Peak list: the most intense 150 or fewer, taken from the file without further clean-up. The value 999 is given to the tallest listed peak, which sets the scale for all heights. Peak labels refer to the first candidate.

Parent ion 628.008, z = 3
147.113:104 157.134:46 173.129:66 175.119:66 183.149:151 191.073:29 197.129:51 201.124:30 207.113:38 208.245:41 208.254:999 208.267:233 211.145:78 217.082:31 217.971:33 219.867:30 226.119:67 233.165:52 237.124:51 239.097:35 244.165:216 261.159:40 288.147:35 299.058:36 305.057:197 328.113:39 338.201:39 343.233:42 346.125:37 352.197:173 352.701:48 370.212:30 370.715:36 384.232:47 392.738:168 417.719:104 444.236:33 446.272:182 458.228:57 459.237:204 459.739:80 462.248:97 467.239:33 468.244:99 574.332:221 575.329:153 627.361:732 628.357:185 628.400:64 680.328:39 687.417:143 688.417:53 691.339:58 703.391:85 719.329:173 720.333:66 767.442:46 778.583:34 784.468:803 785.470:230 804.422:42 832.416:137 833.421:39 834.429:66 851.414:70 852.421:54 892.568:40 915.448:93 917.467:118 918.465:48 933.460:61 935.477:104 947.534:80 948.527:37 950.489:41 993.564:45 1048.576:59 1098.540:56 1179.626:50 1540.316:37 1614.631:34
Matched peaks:
- y7, 784.468
- y7+i, 785.470
- y5, 574.332
- b8-H2O^2, 459.237
- y4, 446.272
- b6^2, 352.197
- y7^2, 392.738
- PL-CO internal, 183.149
- y6, 687.417
- b8-H2O, 917.467
- b7^2, 417.719
- b8, 935.477
- b8^2, 468.244
- b4, 462.248
- b6, 703.391
- b8-H2O^2+i, 459.739
- y8, 947.534
- PL internal, 211.145
- b2, 226.119
- b7, 834.429
- y1, 175.119
- y9, 1048.576
- b9, 1098.540
- y6+i, 688.417
- y10, 1179.626
- b6^2+i, 352.701
- b8-H2O+i, 918.465
- y7-NH3, 767.442
- b4-H2O, 444.236
Best hit: PQVHIQMTYPLQGLTR 0.99
Modifications: none
Formula: C84H136N24O23S
Theoretical neutral mass: 1880.9931 Da
Intensity explained: 43%
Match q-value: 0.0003
From protein: Cell adhesion molecule 1 (Cadm1, Q8R5M8)
Residues: 246-261
Measured neutral mass: 1881.002 Da

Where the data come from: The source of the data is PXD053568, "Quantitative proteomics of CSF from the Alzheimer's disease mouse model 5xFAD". Sample from Mus musculus. Conditions of this sample: material: cerebrospinal fluid. Proteolytic enzyme: trypsin. MS2 spectra: HCD, acquired on Q Exactive HF.